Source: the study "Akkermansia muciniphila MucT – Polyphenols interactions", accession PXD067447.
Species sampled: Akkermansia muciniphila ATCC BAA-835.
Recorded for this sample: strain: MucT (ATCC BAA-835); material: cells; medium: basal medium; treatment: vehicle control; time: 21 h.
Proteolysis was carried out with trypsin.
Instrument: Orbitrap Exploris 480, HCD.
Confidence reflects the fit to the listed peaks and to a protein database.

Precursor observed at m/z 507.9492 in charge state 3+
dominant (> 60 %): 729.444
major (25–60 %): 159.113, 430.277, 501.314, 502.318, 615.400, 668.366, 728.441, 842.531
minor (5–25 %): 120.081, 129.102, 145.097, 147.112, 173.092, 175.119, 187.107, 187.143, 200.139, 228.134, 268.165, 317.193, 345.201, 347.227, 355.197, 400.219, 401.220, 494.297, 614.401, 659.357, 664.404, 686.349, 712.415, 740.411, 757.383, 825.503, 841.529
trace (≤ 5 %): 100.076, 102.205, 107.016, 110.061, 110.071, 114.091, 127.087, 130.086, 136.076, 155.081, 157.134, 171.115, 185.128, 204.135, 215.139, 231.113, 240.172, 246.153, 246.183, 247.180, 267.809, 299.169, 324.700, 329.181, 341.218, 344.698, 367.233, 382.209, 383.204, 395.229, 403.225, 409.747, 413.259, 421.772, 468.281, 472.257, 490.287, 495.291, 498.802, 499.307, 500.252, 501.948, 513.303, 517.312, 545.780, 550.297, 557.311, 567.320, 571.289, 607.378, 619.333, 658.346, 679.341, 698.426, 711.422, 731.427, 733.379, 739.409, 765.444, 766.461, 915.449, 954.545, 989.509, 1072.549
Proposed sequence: SVVRDEATGLFTVK
Confidence: 99%
Modified residues: none | Molecular formula: C67H112N18O22 | Calculated monoisotopic mass: 1520.8199 Da | Mass error: +3.9 ppm | Explained intensity: 23% | Bonds covered: 10 of 13 | Organism: Akkermansia muciniphila | Precursor neutral mass: 1520.826 Da
Fragment annotation: Imm-F = 120.08; y1-H2O+ = 129.10; y1-NH3+ = 130.09; y1+ = 147.11; a2+ = 159.11; b2+ = 187.11; y2+ = 246.18; b3-H2O+ = 268.17; y3+ = 347.23; y8-H2O++ = 409.75; y4+ = 494.30; prec-H2O+++ = 501.95; b5+ = 557.31; y5+ = 607.38; y12-H2O++ = 659.36; y6+ = 664.40; y12++ = 668.37; b6+ = 686.35; b7+ = 757.38; y7+ = 765.44; b9+ = 915.45
Probably mixed in: ATINLALAAR (2+, m/z 507.31): b2+ = 173.09; y1+ = 175.12; y2+ = 246.15; y3+ = 317.19; b4+ = 400.22; y4+ = 430.28; y5+ = 501.31; b5+ = 513.30; y6+ = 614.40; y7+ = 728.44; y8+ = 841.53